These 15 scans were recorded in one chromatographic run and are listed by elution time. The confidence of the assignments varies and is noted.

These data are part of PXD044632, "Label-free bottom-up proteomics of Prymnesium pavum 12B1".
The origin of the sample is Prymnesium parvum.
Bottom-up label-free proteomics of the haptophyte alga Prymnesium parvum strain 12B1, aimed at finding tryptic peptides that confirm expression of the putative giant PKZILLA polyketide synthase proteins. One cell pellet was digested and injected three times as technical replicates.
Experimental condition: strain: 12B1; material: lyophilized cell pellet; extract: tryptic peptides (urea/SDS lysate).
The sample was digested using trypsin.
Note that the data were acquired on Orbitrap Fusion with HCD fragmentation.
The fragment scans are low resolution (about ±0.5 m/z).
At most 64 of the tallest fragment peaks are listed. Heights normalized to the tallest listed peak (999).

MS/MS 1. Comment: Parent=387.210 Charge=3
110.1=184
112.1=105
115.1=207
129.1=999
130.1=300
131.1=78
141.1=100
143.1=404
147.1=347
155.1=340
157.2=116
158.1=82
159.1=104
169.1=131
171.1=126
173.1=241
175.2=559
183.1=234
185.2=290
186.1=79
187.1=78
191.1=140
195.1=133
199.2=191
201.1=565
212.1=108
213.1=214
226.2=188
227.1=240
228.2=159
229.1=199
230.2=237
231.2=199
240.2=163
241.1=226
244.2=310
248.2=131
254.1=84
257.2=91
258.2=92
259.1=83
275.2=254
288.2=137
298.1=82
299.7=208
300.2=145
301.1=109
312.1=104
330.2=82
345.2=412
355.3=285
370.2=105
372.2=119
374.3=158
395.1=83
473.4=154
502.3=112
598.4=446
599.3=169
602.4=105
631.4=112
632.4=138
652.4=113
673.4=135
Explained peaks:
m/z 201.1: a2
m/z 175.2: y1
m/z 345.2: y3
m/z 229.1: b2
m/z 300.2: b3
m/z 157.2: y1-H2O
m/z 395.1: y8++
Proposed peptide: VEAARSSGGVAR
Assignment confidence: outside chance

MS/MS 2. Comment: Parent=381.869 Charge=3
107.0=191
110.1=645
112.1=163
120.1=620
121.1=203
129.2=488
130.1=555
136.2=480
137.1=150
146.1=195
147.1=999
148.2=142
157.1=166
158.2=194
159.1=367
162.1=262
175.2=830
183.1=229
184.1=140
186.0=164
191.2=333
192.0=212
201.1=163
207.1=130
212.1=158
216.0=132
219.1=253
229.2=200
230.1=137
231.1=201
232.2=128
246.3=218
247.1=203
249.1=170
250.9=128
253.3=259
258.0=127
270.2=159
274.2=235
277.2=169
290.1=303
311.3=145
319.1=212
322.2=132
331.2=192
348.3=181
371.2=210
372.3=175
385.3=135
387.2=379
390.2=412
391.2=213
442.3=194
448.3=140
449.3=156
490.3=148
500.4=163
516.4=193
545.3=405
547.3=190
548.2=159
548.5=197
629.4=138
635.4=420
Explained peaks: none
Proposed peptide: unassigned

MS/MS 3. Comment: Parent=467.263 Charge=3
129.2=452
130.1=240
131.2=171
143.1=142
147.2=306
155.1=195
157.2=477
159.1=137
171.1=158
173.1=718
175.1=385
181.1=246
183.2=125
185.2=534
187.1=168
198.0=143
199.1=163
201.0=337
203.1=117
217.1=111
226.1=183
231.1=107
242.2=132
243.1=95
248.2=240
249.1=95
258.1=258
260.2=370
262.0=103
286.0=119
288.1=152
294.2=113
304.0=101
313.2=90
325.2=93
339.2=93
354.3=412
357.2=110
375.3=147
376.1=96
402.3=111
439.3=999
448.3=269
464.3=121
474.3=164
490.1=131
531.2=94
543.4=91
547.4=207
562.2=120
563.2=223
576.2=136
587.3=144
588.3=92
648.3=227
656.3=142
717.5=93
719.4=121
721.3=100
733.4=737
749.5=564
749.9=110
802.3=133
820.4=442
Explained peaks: none
Proposed peptide: not identified

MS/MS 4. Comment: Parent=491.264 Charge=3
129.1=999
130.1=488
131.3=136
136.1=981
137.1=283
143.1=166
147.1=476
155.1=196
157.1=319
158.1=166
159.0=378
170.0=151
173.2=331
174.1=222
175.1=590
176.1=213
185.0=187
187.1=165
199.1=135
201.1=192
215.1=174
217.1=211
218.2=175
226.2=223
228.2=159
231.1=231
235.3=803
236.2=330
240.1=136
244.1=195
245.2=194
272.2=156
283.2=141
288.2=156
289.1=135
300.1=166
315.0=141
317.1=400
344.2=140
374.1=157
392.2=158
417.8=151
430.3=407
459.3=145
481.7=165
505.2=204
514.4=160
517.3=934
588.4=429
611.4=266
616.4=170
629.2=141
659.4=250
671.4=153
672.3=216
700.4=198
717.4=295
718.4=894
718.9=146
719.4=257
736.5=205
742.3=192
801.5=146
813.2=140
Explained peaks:
m/z 517.3: y5
m/z 175.1: y1
m/z 588.4: y6
m/z 430.3: y4
m/z 317.1: y3
m/z 157.1: a2 or y1-H2O
m/z 659.4: y7
m/z 228.2: y2-H2O
m/z 671.4: b7
m/z 801.5: y9
Proposed peptide: LAGEKGDAAAASLAAR
Assignment confidence: secure
Mods: none
Bonds covered: 7 of 15
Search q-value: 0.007
Protein: Aminotransferase class I/classII large domain-containing protein (AB1Y20_003887, A0AB34J8B1)
Order not shown by the fragments: L1-D7

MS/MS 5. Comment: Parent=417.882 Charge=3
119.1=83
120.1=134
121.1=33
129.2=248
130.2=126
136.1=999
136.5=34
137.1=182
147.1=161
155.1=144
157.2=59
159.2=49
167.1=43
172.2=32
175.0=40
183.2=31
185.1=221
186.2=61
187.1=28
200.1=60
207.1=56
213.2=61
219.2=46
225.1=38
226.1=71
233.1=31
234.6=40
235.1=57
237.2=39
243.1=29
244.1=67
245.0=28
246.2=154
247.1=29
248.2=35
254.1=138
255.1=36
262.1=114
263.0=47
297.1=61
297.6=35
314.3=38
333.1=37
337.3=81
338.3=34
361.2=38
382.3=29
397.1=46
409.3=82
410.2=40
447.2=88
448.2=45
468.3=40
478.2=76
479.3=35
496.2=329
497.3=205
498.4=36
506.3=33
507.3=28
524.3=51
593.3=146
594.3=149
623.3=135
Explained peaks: none
Proposed peptide: unidentified

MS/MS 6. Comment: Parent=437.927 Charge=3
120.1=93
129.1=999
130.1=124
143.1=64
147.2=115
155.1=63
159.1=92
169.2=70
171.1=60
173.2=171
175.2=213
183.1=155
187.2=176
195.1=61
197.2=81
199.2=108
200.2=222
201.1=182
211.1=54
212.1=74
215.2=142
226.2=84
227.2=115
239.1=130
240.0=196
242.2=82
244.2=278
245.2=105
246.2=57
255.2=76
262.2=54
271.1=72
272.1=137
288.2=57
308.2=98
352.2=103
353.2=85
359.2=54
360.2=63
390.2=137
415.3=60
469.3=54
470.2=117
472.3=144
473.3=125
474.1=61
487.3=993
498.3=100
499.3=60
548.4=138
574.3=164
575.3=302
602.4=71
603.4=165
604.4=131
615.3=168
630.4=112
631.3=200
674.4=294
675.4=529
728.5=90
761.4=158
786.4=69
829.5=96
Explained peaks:
m/z 129.1: b2++
m/z 487.3: y4
m/z 175.2: y1
m/z 240.0: b2-NH3
m/z 615.3: y5
m/z 390.2: y3
m/z 239.1: b2-H2O
m/z 470.2: y4-NH3
m/z 352.2: b3-H2O
m/z 308.2: y5++
m/z 829.5: y7
m/z 728.5: y6
m/z 415.3: y7++
m/z 469.3: y4-H2O
Proposed peptide: QQLLTLKPTNR
Assignment confidence: secure
Mods: none
Bonds covered: 7 of 10
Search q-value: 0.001
Protein: Uncharacterized protein (AB1Y20_019889, A0AB34JS46)
Order not shown by the fragments: T9-N10

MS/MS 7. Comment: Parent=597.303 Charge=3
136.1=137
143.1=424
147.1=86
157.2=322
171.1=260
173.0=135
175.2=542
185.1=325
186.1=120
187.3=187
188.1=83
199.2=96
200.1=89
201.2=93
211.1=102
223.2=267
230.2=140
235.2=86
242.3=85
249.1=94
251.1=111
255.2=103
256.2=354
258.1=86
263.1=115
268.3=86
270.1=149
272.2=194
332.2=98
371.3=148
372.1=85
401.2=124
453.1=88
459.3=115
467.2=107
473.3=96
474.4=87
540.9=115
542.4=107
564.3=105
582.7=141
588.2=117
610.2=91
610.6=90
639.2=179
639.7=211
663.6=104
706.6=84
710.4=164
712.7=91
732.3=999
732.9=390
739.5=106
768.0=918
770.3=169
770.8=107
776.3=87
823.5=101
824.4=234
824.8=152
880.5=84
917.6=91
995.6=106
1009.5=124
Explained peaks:
m/z 732.3: y13++
m/z 768.0: y14++
m/z 175.2: y1
m/z 143.1: b2
m/z 256.2: b3
m/z 157.2: y1-H2O
m/z 824.4: y15++
m/z 639.7: y11++
m/z 582.7: y10++
m/z 588.2: y4
m/z 459.3: y3
m/z 776.3: y6
Proposed peptide: AALAGELTAESTSEQRR
Assignment confidence: secure
Mods: none
Bonds covered: 9 of 16
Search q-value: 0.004
Protein: Parahox neighbor (AB1Y20_014783, A0AB34IBV9)
Order not shown by the fragments: G5-E6, T8-S11, T12-S13, Q15-R16

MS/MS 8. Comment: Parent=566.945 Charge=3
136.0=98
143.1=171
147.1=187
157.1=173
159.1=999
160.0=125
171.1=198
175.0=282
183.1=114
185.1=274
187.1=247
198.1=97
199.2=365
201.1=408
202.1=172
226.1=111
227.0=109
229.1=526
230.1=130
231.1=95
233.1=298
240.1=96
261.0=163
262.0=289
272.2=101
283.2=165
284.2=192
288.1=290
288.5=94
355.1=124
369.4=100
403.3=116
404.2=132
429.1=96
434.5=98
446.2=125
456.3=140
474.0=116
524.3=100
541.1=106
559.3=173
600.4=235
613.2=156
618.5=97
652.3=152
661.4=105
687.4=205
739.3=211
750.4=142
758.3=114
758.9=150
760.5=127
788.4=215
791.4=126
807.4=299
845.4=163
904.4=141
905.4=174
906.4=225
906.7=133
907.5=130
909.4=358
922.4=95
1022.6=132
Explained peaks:
m/z 233.1: a2
m/z 284.2: y2
m/z 147.1: y1
m/z 261.0: b2
m/z 652.3: y6
m/z 456.3: b5-H2O
m/z 355.1: y3 or y10+++
m/z 403.3: b4
m/z 474.0: b9++ or b5
m/z 524.3: b10++
m/z 136.0: immonium Y
Proposed peptide: (+42.01)-MSAAAYTHATSLPAHK
Assignment confidence: favoured

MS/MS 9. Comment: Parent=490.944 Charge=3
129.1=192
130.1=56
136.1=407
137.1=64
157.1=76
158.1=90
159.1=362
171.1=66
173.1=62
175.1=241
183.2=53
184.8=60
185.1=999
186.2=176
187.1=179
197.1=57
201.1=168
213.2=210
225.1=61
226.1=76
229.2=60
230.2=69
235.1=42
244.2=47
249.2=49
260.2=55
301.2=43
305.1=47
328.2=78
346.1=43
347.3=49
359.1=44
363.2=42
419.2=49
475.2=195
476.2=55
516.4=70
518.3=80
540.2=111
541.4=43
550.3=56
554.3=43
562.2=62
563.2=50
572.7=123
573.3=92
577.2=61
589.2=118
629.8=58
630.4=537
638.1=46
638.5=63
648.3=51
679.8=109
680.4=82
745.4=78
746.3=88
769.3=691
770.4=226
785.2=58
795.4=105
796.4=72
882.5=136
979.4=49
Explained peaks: none
Proposed peptide: no peptide assigned

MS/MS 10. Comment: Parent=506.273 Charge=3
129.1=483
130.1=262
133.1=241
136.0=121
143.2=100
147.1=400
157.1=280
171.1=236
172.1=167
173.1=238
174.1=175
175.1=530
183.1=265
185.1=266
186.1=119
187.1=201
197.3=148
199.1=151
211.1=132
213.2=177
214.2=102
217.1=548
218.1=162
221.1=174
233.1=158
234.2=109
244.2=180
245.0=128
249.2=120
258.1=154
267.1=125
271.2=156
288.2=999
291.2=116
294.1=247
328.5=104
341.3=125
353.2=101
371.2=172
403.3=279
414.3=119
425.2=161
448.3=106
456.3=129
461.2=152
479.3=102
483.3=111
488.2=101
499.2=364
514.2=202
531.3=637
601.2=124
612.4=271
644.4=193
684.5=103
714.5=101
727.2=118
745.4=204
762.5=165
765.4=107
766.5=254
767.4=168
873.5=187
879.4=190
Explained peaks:
m/z 288.2: y2
m/z 531.3: y4
m/z 175.1: y1
m/z 499.2: b4
m/z 157.1: y1-H2O
m/z 403.3: y3
m/z 612.4: b5
m/z 745.4: y6
m/z 644.4: y5
m/z 873.5: b7
m/z 371.2: b3
m/z 271.2: y2-NH3
Proposed peptide: KLEQLC(+57.02)TIQDIR
Assignment confidence: secure
Mods: carbamidomethylation on C6
Bonds covered: 9 of 11
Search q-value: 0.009
Protein: Coatomer subunit alpha (AB1Y20_023311, A0AB34JGL1)
Order not shown by the fragments: K1-E3

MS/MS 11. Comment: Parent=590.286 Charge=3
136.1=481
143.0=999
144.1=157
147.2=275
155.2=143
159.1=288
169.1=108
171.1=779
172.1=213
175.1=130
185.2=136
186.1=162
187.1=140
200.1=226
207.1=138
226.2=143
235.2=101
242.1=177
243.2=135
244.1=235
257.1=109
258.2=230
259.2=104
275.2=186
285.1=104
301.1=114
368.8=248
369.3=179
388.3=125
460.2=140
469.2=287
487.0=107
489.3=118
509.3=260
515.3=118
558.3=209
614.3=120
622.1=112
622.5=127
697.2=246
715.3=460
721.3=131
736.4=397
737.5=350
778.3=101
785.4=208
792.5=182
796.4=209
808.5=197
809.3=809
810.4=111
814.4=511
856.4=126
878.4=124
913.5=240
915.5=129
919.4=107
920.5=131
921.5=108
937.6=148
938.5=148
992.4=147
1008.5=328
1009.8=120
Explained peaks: none
Proposed peptide: none found

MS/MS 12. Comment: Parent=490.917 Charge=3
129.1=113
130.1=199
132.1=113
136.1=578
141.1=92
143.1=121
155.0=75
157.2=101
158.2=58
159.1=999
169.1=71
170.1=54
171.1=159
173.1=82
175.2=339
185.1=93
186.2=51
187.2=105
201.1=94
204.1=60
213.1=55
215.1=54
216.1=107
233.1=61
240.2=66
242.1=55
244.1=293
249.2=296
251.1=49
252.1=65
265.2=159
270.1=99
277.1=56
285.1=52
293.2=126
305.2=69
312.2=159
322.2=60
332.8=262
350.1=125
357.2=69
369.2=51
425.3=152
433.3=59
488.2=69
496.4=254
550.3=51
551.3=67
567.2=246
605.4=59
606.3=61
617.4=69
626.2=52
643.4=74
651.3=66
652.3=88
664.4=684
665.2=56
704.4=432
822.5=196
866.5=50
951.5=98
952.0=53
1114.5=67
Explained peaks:
m/z 159.1: immonium W
m/z 664.4: y6
m/z 136.1: immonium Y
m/z 175.2: y1
m/z 332.8: y6++
m/z 496.4: y4
m/z 567.2: y5
m/z 822.5: y8
m/z 312.2: y2
m/z 171.1: b2
m/z 425.3: y3
m/z 143.1: a2
m/z 951.5: y9
m/z 488.2: b9++
m/z 357.2: b3
m/z 1114.5: y10
m/z 550.3: y5-NH3
Proposed peptide: LGWYEGTPAALHR
Assignment confidence: secure
Mods: none
Bonds covered: 10 of 12
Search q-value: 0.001
Protein: Glutathione transferase (AB1Y20_009897, A0AB34K1Q1)
Order not shown by the fragments: L1-G2, G6-T7

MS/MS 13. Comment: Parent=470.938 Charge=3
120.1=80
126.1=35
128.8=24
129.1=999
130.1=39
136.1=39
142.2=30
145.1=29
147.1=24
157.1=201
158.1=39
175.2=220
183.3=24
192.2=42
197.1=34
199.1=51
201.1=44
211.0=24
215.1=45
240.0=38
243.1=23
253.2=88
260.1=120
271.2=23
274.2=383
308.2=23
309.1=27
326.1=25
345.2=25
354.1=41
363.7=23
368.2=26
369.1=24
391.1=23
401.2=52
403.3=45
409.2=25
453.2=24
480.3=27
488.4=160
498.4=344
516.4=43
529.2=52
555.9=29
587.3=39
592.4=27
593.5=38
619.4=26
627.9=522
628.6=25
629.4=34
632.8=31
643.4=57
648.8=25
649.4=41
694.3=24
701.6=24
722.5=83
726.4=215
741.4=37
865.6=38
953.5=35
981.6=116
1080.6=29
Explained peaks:
m/z 129.1: a2
m/z 627.9: y11++
m/z 274.2: y2
m/z 498.4: y8++
m/z 175.2: y1
m/z 726.4: y6
m/z 157.1: b2
m/z 529.2: b6
m/z 403.3: y3
m/z 516.4: y4
m/z 629.4: y5
m/z 555.9: y9++
Proposed peptide: GVSGDLRPLIEVR
Assignment confidence: secure
Mods: none
Bonds covered: 10 of 12
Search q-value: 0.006
Protein: Pyruvate, water dikinase (AB1Y20_008811, A0AB34IRL0)
Order not shown by the fragments: G1-V2, S3-G4

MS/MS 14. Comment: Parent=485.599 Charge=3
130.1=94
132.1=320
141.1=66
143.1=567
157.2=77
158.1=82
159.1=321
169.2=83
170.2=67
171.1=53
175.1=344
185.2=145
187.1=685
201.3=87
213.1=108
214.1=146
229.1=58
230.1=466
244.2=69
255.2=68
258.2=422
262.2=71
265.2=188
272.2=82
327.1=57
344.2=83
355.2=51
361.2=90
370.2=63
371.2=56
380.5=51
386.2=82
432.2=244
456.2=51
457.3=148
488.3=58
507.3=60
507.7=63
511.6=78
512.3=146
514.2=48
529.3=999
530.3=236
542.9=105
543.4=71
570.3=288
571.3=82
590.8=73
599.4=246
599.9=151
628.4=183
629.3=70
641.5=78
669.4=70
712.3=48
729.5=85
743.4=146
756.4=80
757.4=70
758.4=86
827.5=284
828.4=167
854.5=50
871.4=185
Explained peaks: none
Proposed peptide: none found

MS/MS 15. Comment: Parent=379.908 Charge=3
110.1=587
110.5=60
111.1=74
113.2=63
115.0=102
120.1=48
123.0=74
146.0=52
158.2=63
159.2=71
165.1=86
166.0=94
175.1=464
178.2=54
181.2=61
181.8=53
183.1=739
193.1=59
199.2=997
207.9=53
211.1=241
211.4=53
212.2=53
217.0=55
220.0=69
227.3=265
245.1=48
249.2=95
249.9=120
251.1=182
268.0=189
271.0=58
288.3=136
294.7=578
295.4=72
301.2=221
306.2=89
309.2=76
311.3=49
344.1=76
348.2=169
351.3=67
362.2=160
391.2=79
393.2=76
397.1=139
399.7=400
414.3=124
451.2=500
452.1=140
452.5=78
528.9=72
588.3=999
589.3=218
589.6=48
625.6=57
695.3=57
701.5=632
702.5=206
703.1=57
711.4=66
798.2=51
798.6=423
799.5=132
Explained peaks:
m/z 588.3: y4
m/z 199.2: a2
m/z 701.5: y5
m/z 110.1: immonium H
m/z 294.7: y4++
m/z 451.2: y3
m/z 175.1: y1
m/z 798.6: y6
m/z 399.7: y6++
m/z 227.3: b2
m/z 589.3: y4 M+1
m/z 702.5: y5 M+1
m/z 452.1: y3 M+1
m/z 288.3: y2
m/z 799.5: y6 M+1
m/z 351.3: y5++
Proposed peptide: LLLPLHYLR
Assignment confidence: probable
Mods: none
Bonds covered: 7 of 8
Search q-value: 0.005
Protein: PLOD1-3-like GT domain-containing protein (AB1Y20_019258, A0AB34JQV4)
Order not shown by the fragments: none